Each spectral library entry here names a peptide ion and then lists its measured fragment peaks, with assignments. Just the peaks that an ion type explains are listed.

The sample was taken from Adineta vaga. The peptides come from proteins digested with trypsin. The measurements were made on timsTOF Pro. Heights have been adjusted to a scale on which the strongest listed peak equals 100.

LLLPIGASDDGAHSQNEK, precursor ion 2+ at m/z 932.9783
268.165 3 PIG internal
324.229 3 LLP internal
340.262 3 b(3)
390.197 5 y(3)
437.311 4 b(4)
518.259 2 y(4)
550.394 6 b(5)
605.289 9 y(5)
607.420 2 b(6)
658.277 2 y(13)++
678.458 4 b(7)
714.821 3 y(14)++
742.354 9 y(6)
754.342 2 y(15)-H2O++
754.836 12 y(15)-NH3++
763.348 100 y(15)++
819.893 15 y(16)++
870.410 6 y(8)
880.509 2 b(9)
924.472 3 parent-NH3++
985.435 6 y(9)
1100.464 2 y(10)
1187.486 7 y(11)
1258.522 2 y(12)
1315.550 5 y(13)
1428.626 2 y(14)
1525.685 2 y(15)
1526.690 3 y(15) isotope
Probability correct: 0.99

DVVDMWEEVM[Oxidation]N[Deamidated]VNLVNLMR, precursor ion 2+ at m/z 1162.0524
306.159 8 y(2)
419.247 16 y(3)
429.198 46 b(4)
532.248 9 a(5)
533.287 72 y(4)
544.241 7 WEEV internal
560.240 41 b(5)
562.198 10 DMWE internal
632.357 28 y(5)
745.438 29 y(6)
746.316 65 b(6)
847.368 9 a(7)
859.482 100 y(7)
875.364 35 b(7)
958.552 60 y(8)
986.391 10 b(8)-H2O
1004.404 39 b(8)
1103.470 52 b(9)
1220.633 58 y(10)
1319.699 17 y(11)
1320.700 21 y(11) isotope
1577.787 14 y(13)
Probability correct: 0.99